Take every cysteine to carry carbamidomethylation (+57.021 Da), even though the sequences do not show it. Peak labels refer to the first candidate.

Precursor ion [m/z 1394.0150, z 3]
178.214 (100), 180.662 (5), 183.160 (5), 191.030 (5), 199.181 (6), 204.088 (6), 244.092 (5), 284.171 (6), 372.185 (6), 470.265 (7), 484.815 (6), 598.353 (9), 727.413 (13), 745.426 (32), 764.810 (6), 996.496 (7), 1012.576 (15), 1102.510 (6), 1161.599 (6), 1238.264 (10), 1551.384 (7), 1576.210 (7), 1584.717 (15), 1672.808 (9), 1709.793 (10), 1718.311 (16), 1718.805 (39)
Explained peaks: y2+ +HK (284.171), y10+ (1161.599), y28++ (1584.717), y31++ +PGI (1718.311), b4+ (470.265), b5+ +K (598.353), b6+ +F (745.426), b9+ +PGI (1012.576), y28-NH3++ (1576.210), y31-NH3++ (1709.793), b6-H2O+ (727.413), a2+ (199.181), int. QDK (372.185), y31++ iso1 (1718.805)
Best match: LLQDKFPGIPSPLDAAVECHRGECQAEGILFFQGDHK
P(correct): 60%
Other candidates: other, 40%
Precursor neutral mass: 4179.023 Da

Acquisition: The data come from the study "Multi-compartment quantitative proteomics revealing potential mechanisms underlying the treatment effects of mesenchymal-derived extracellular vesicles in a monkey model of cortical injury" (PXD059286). Species: Macaca mulatta. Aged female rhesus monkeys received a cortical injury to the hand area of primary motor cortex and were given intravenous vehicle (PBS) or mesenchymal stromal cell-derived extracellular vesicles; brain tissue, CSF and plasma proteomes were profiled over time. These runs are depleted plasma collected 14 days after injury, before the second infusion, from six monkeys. Conditions of this sample: material: depleted plasma; health: cortical injury of primary motor cortex; time: 14 days after injury (before second infusion). For digestion, trypsin was used. Fragmentation: HCD; instrument: Orbitrap Fusion Lumos.